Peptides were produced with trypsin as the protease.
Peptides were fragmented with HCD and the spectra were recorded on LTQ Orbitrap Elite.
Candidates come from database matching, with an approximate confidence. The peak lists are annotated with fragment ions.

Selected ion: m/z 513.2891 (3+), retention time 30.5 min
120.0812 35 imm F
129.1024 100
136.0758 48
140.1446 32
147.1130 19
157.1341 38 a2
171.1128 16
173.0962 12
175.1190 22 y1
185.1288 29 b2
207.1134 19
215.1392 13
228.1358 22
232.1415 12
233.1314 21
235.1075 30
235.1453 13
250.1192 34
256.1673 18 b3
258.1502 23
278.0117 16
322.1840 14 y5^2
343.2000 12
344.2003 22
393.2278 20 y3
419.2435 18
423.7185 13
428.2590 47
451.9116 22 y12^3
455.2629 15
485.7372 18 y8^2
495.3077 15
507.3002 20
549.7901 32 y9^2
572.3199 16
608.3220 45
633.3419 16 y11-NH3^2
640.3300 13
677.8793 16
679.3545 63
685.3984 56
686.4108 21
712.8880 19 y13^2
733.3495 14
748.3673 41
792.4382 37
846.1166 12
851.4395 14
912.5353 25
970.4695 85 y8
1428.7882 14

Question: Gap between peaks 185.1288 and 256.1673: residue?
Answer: The interval measures 71.0385 and matches alanine (A), residue mass 71.0371.

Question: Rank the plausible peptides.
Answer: LAAAIKPDDIHFAR (prob. 99%)